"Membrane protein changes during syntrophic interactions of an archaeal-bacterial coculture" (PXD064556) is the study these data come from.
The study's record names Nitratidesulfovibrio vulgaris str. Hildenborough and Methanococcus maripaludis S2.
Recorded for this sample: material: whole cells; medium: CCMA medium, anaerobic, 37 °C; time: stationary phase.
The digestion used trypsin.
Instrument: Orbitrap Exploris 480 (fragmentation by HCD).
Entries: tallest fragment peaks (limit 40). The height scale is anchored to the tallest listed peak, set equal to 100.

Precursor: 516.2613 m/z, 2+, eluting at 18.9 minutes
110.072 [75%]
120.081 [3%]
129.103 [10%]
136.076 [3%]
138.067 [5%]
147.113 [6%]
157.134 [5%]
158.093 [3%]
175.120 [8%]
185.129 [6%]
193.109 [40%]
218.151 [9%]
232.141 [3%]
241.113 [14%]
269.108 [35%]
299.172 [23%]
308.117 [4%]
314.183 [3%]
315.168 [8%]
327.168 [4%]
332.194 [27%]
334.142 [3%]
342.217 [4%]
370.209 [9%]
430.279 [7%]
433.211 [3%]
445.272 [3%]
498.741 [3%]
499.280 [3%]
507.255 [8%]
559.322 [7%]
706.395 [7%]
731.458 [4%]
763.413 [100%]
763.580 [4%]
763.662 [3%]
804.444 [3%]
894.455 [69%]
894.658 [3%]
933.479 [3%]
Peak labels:
175.120 y1 +R
232.141 y2 +G
430.279 y4 +VV
559.322 y5 +E
706.395 y6 +F
763.413 y7 +G
894.455 y8 +M
269.108 b2 +HM
158.093 y1-NH3
314.183 y3-NH3
308.117 b3-H2O
241.113 a2
507.255 precursor-H2O^2
334.142 int GFE
433.211 int GFEV
110.072 Imm-H
120.081 Imm-F
Peptide: HMGFEVVGR (99%)
Elemental formula: C45H70N14O12S
Monoisotopic mass: 1030.5018 Da
Error: +6.0 ppm
Intensity explained: 65%
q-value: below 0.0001
Species: Nitratidesulfovibrio vulgaris
Residues whose order the peaks leave open: none